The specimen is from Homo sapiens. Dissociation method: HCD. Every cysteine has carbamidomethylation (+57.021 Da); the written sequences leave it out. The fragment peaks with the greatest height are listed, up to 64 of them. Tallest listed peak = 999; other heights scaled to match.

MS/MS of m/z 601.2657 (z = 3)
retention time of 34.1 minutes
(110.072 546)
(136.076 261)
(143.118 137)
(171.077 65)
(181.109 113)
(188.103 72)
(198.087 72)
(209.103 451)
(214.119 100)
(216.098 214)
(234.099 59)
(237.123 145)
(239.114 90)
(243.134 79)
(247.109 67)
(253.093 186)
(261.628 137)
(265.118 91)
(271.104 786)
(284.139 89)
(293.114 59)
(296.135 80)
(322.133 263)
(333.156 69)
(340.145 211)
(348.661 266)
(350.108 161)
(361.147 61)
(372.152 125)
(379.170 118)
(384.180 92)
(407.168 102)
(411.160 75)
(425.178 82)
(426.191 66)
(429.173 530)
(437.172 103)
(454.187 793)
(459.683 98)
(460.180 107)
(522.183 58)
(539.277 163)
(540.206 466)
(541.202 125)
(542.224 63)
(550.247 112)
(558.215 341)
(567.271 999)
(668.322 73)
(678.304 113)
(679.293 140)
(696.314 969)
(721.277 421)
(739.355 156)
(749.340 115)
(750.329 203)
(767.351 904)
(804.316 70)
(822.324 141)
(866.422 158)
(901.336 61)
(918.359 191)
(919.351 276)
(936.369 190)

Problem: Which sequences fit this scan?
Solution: HAMNLEAVNTYEGTHD (confidence 99%)

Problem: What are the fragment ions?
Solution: 271.104 is y2, 372.152 is y3, 429.173 is y4, 558.215 is y5, 721.277 is y6, 361.147 is y6²⁺, 822.324 is y7, 936.369 is y8, 209.103 is b2, 340.145 is b3, 454.187 is b4, 567.271 is b5, 284.139 is b5²⁺, 696.314 is b6, 348.661 is b6²⁺, 767.351 is b7, 384.180 is b7²⁺, 866.422 is b8, 253.093 is y2-H2O, 411.160 is y4-H2O, 540.206 is y5-H2O, 804.316 is y7-H2O, 918.359 is y8-H2O, 919.351 is y8-NH3, 459.683 is y8-H2O²⁺, 460.180 is y8-NH3²⁺, 322.133 is b3-H2O, 550.247 is b5-NH3, 678.304 is b6-H2O, 679.293 is b6-NH3, 749.340 is b7-H2O, 750.329 is b7-NH3, 181.109 is a2, 426.191 is a4, 539.277 is a5, 668.322 is a6, 739.355 is a7, 188.103 is internal-NT-CO, 198.087 is internal-NT-H2O, 214.119 is internal-VN, 216.098 is internal-NT, 237.123 is internal-TY-CO, 239.114 is internal-TH, 243.134 is internal-LE, 247.109 is internal-TY-H2O, 265.118 is internal-TY, 293.114 is internal-YE, 296.135 is internal-GTH, 425.178 is internal-EGTH, 110.072 is H immonium, 136.076 is Y immonium

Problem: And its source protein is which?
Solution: Glutaryl-CoA dehydrogenase, mitochondrial (GCDH, Q92947), residues 403 to 418.

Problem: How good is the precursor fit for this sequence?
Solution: The deviation from the calculated m/z of 601.2652 is +0.9 ppm.

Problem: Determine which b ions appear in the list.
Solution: b2, b3, b4, b5, b6, b7 and b8.

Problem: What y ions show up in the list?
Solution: y2, y3, y4, y5, y6, y7 and y8.